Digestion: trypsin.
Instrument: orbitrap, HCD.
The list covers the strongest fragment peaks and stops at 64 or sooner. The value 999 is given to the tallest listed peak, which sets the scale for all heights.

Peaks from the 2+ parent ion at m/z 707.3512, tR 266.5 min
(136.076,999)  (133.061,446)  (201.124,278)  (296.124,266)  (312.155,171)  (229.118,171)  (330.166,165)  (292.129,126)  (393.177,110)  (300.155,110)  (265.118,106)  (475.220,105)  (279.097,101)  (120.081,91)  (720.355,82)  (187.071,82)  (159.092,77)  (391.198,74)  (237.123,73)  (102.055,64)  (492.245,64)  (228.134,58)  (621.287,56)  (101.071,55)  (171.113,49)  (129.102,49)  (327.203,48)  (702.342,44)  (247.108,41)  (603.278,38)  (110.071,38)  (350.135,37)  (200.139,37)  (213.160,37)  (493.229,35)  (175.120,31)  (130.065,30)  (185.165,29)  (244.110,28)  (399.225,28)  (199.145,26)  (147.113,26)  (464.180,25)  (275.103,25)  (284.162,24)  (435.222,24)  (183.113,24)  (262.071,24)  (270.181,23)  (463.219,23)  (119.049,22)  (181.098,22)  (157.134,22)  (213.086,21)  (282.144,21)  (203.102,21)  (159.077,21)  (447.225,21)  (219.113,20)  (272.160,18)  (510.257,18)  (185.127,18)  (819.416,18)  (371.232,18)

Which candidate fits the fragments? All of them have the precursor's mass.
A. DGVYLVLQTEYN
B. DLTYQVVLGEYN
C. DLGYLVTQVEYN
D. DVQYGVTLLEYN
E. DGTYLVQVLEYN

Candidate B.

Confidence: 99%
Ion assignments:
ion	m/z
imm. Y	136.076
y1	133.061
a2	201.124
y2	296.124
b3-H2O	312.155
b2	229.118
b3	330.166
int YQ	292.129
int TYQ	393.177
int LGE	300.155
int TY	265.118
b4-H2O	475.220
y2-NH3	279.097
b6	720.355
int GE	187.071
int YQV	391.198
int TY-CO	237.123
imm. E	102.055
int TYQV	492.245
int QV	228.134
b5	621.287
imm. Q	101.071
int LG	171.113
int QVV	327.203
b6-H2O	702.342
int TY-H2O	247.108
b5-H2O	603.278
int GEY	350.135
int QV-CO	200.139
int VL	213.160
b4	493.229
int VL-CO	185.165
int VLGE	399.225
int VV	199.145
y4-H2O	464.180
int VLG	270.181
int LGEY	463.219
int LGE-H2O	282.144
int GE-CO	159.077
b7	819.416